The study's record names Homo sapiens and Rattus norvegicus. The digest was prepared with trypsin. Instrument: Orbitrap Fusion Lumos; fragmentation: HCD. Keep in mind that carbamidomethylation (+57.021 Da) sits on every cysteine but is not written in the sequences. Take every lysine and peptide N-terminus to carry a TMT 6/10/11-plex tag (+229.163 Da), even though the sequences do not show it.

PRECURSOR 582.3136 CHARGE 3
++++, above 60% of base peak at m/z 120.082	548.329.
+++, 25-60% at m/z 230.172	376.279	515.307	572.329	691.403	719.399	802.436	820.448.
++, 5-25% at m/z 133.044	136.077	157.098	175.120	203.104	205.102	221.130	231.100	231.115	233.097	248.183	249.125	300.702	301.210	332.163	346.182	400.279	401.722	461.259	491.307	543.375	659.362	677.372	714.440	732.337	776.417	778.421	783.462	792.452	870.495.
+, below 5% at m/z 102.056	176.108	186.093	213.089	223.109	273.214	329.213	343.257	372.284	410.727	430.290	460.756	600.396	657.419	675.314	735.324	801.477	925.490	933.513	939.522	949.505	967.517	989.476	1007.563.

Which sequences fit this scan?
AVDGFTFTEGDK
Probability: 0.90

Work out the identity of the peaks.
imm. E 102.056; imm. F 120.082; int TE-CO 203.104; int TE-H2O 213.089; int FT-CO 221.130; tag ion 230.172; int TE 231.100; int FT-H2O 231.115; int FT 249.125; a1 273.214; b1 301.210; a2 372.284; y1 376.279; b2 400.279; y2 491.307; b3 515.307; y3 548.329; b4 572.329; y4-H2O 659.362; y4 677.372; a5 691.403; b5 719.399; y5 778.421; a6 792.452; b6-H2O 802.436; b6 820.448; y6 925.490; a7 939.522; b7-H2O 949.505; b7 967.517

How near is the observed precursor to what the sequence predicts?
Calc. m/z 582.3101, error +6.0 ppm.

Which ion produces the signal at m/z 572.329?
The ion at m/z 572.329 is b4, corresponding to the first 4 residues (AVDG), charge 1+.